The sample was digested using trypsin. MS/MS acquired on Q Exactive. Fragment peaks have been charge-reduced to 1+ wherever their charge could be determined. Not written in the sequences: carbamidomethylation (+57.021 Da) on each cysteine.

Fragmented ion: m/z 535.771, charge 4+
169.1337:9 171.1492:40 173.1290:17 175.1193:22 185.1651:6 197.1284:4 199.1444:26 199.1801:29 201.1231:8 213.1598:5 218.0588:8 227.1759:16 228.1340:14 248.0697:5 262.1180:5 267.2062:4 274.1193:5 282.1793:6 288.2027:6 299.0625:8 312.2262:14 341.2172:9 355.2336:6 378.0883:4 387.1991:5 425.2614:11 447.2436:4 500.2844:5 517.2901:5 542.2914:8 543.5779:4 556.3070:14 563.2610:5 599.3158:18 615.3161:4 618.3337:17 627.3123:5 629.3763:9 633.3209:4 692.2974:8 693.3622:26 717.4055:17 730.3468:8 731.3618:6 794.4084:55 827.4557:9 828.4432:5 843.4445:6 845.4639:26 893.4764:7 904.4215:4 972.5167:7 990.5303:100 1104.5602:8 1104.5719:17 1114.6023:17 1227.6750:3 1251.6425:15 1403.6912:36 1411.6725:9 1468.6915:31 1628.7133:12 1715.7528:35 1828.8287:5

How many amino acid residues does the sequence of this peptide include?
18 amino acid residues.

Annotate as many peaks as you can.
175.1193 y1+ | 288.2027 y2+ | 425.2614 y3+ | 556.3070 y4+ | 693.3622 y5+ | 794.4084 y6+ | 893.4764 y7+ | 447.2436 y7++ | 990.5303 y8+ | 1104.5719 y9+ | 1251.6425 y10+ | 1411.6725 y11+ | 1468.6915 y12+ | 1628.7133 y13+ | 543.5779 y13+++ | 1715.7528 y14+ | 1828.8287 y15+ | 199.1444 b2+ | 312.2262 b3+ | 972.5167 y8-H2O+ | 171.1492 a2+ | 169.1337 PV-CO internal | 173.1290 LS-CO internal | 185.1651 VL-CO internal | 197.1284 PV internal | 199.1801 LL-CO internal | 201.1231 LS internal | 213.1598 VL internal | 218.0588 CG internal | 227.1759 LL internal | 248.0697 SC internal | 262.1180 FN internal | 378.0883 CGC internal

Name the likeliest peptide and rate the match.
VVLLSCGCFNPVTHMHLR
Conf.: 99%

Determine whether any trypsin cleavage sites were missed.
None were missed.